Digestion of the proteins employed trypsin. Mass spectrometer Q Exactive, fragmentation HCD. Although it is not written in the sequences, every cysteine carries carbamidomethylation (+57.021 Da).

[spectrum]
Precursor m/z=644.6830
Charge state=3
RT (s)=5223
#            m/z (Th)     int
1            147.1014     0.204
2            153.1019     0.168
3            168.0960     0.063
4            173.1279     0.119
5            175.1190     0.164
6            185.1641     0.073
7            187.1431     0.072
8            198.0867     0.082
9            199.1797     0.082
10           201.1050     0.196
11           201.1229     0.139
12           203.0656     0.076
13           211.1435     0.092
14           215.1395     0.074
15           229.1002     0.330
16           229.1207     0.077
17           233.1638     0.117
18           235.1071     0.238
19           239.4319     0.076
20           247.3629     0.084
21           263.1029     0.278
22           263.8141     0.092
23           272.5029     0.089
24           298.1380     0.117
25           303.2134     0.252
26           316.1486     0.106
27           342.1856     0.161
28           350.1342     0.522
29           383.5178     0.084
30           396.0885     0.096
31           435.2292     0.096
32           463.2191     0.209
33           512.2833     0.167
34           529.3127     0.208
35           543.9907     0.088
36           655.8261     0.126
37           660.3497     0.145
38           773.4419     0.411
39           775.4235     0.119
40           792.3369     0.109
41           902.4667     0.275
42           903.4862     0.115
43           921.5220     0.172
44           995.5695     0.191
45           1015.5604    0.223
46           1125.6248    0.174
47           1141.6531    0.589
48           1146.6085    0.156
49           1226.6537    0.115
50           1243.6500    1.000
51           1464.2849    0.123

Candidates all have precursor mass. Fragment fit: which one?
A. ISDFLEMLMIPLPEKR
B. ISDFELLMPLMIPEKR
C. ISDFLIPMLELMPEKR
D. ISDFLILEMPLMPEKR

C = ISDFLIPMLELMPEKR.

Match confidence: 99%
Ions assigned:
mz,ion
173.1279,a2
175.1190,y1
201.1050,PM-CO internal
201.1229,b2
203.0656,SD internal
211.1435,IP internal
229.1002,PM internal
235.1071,DF-CO internal
263.1029,DF internal
298.1380,b3-H2O
303.2134,y2
316.1486,b3
342.1856,IPM internal
350.1342,SDF internal
463.2191,b4
512.2833,y4-NH3
529.3127,y4
660.3497,y5
773.4419,y6
902.4667,y7
1015.5604,y8
1146.6085,y9
1243.6500,y10